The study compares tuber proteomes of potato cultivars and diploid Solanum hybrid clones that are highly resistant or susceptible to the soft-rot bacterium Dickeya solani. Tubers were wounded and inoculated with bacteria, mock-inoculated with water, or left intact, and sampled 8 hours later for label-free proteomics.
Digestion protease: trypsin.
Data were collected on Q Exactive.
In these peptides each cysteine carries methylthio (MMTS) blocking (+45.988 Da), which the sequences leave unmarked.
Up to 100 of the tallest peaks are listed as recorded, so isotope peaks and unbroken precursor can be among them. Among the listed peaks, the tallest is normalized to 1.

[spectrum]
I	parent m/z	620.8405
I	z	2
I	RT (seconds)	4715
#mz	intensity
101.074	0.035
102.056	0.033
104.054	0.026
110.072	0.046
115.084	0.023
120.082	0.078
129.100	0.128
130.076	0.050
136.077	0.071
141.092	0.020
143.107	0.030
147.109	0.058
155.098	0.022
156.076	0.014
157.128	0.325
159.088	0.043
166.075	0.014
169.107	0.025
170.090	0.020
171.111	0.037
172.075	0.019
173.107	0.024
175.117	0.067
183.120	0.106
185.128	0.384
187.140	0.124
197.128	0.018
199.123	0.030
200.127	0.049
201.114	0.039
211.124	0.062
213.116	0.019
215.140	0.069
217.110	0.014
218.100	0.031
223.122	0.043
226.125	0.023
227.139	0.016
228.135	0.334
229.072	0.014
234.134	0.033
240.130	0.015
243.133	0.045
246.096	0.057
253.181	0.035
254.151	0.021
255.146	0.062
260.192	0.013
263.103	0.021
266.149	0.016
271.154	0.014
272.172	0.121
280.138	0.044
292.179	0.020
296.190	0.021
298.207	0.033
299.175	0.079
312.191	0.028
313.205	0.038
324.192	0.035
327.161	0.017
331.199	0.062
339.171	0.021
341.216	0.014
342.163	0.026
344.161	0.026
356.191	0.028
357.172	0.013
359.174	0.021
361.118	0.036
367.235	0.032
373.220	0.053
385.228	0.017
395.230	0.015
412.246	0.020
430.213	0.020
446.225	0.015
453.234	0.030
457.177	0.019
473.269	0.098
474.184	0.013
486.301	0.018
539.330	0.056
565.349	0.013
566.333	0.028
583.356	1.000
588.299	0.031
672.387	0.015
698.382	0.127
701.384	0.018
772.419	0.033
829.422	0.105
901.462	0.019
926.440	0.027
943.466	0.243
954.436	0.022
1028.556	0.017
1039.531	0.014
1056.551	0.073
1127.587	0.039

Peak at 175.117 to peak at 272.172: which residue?
With a residue mass of 97.053, proline (P) matches the gap of 97.055.

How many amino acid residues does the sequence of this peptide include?
Residues: 11.

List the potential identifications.
IAINMDPITPR, probability 99%

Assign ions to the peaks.
104.054 -> M immonium; 175.117 -> y1; 185.128 -> b2; 197.128 -> int. IT-H2O; 215.140 -> int. IT; 228.135 -> int. IN; 255.146 -> y2-NH3; 272.172 -> y2; 292.179 -> y5++; 312.191 -> int. PIT; 356.191 -> y3-NH3; 359.174 -> int. INM; 361.118 -> int. NMD; 373.220 -> y3; 395.230 -> b4-NH3; 430.213 -> int. AINM; 486.301 -> y4; 565.349 -> y5-H2O; 566.333 -> y5-NH3; 583.356 -> y5; 698.382 -> y6; 829.422 -> y7; 926.440 -> y8-NH3; 943.466 -> y8; 1039.531 -> y9-NH3; 1056.551 -> y9; 1127.587 -> y10

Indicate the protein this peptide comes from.
Peroxidase (prx2, Q948Z3), residues 246 to 256 (not unique: other genes encoding it, 1).

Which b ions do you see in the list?
b2.

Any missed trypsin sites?
No missed cleavages.

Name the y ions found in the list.
y1, y2, y3, y4, y5, y6, y7, y8, y9 and y10.